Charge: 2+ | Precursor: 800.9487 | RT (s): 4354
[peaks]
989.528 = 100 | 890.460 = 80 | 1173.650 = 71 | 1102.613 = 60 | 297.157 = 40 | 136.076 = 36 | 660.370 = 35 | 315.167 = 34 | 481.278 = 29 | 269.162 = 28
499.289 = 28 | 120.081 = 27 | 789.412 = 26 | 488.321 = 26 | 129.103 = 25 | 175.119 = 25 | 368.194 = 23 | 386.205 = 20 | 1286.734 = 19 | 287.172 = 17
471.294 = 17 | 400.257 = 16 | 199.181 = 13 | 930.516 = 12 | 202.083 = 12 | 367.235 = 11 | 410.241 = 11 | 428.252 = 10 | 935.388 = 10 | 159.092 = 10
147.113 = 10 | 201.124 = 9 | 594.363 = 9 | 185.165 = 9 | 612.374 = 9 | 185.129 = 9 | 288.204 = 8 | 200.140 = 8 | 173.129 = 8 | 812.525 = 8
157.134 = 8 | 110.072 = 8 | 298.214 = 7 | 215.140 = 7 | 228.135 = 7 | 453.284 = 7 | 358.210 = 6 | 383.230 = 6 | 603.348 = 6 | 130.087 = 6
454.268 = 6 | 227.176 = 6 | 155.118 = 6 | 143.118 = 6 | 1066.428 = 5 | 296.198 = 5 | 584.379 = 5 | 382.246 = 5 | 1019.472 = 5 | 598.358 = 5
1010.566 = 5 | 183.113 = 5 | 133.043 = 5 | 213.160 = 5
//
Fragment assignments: int IA-CO = 157.134; int SI-CO = 173.129; y1 = 175.119; int SI-H2O = 183.113; int IA = 185.129; int IV-CO = 185.165; int II-CO = 199.181; int SI = 201.124; b3 = 202.083; int IV = 213.160; int II = 227.176; a4 = 287.172; y2 = 288.204; b4-H2O = 297.157; int IIA = 298.214; b4 = 315.167; a5 = 400.257; b5-H2O = 410.241; b5 = 428.252; y4-NH3 = 471.294; b6-H2O = 481.278; y4 = 488.321; b6 = 499.289; a7 = 584.379; b7-H2O = 594.363; y5 = 603.348; b7 = 612.374; y6 = 660.370; y7 = 789.412; y8 = 890.460; y9 = 989.528; y10 = 1102.613; y11 = 1173.650; y12 = 1286.734
Leading candidate: GGSIIAIVTEGDTVIR, 99%
Formula: C69H121N19O24; Mass error: -0.2 ppm; Matched intensity: 70%; Backbone bonds with an ion: 12 of 15; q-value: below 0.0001; Order not shown by the fragments: G1-S3, T13-V14

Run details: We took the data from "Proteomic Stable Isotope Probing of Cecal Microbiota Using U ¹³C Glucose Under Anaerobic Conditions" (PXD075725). The sample: organism: mouse cecal microbiota; treatment: 100% U-13C glucose labelling; medium: deoxygenated M9 medium with 0.3 g/L sodium thioglycolate; setting: anaerobic incubation. The protease used was trypsin. The measurements used Orbitrap Fusion Lumos as the mass spectrometer and HCD for fragmentation.